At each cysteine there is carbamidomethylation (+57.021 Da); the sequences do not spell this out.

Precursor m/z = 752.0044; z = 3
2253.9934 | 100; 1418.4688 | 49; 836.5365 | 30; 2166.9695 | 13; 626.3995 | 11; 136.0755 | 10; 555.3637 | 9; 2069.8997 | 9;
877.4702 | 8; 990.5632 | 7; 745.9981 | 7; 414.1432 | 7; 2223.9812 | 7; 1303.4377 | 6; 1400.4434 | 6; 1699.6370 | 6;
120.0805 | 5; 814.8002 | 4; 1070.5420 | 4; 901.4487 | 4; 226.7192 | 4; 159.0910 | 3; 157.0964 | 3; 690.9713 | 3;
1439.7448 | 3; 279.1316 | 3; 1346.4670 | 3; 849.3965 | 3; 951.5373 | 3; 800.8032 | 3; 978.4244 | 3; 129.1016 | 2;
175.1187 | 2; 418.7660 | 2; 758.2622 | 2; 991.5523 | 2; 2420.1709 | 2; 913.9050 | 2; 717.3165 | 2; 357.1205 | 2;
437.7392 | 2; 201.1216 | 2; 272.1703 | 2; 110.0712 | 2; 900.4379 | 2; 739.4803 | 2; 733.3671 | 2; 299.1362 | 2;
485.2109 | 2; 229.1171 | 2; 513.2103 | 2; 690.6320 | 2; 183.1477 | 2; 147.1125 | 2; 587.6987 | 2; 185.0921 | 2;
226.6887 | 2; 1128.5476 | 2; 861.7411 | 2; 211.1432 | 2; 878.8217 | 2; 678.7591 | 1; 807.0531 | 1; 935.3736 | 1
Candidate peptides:
#1 SPNEEYTWEEDPLAGIIPR and a calcium ion in place of two protons (+37.947 Da), position not fixed by the fragments [highly likely, 90%]
Protein's organism: Homo sapiens; Observed mass: 2252.991 Da
Identified fragments: p = 2253.9934, b11 = 1418.4688, y8 = 836.5365, y18 = 2166.9695, y6 = 626.3995, imm(Y) = 136.0755, y5 = 555.3637, y17 = 2069.8997, p-H2O³⁺ = 745.9981, b10 = 1303.4377, b11-H2O = 1400.4434, b14 = 1699.6370, imm(W) = 159.0910, a2 = 157.0964, y14²⁺ = 849.3965, y16²⁺ = 978.4244, y1 = 175.1187, y8²⁺ = 418.7660, y15²⁺ = 913.9050, y2 = 272.1703, y7 = 739.4803, b3 = 299.1362, int. PL-CO = 183.1477, b2 = 185.0921, int. PL = 211.1432

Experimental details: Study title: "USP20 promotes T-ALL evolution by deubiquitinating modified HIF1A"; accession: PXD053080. The sample was sourced from Homo sapiens. Conditions of this sample: material: cell lysate immunoprecipitate; genotype: USP20-Flag overexpression; treatment: control IgG pull-down. The protease used was trypsin. The experiment used Orbitrap Exploris 480 as its mass spectrometer. The peak lists were processed by MaxQuant, which moves fragments of known charge to their 1+ m/z.